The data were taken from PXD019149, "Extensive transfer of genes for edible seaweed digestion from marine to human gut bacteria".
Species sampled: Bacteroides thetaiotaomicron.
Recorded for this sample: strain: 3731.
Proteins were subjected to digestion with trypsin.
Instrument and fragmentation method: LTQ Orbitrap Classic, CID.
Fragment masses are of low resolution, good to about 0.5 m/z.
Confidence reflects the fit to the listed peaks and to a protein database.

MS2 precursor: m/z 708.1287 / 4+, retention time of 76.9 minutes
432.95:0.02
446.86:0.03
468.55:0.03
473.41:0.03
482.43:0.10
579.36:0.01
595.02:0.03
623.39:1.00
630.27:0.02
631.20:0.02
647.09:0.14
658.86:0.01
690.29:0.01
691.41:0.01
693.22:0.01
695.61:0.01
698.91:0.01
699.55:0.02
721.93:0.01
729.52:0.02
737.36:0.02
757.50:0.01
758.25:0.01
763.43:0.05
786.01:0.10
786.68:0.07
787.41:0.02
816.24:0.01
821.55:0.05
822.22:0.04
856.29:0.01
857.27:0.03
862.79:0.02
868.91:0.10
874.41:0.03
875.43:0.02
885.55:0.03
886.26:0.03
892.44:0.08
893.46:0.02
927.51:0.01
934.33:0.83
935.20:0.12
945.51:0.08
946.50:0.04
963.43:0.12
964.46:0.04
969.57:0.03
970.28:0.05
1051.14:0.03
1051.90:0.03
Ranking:
1. LLGTSAWYAPGAAGAFVVESILHDQKK	99%
Modifications: none
Backbone bonds with an ion: 7 of 26
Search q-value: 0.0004
Protein: Malate dehydrogenase (mdh, Q8A0W0)
Residues: 221-247
Fragment ions: b9++ = 482.43 | y18+++ = 623.39 | b13++ = 630.27 | y19+++ = 647.09 | y14++ = 786.01 | y15++ = 821.55 | y25+++ = 868.91 | b8-H2O+ = 874.41 | b8-H2O+ isotope = 875.43 | y17++ = 885.55 | b8+ = 892.44 | b8+ isotope = 893.46 | y18++ = 934.33 | b9-H2O+ = 945.51 | b9-H2O+ isotope = 946.50 | b9+ = 963.43 | b9+ isotope = 964.46 | y19++ = 969.57 | y20++ = 1051.14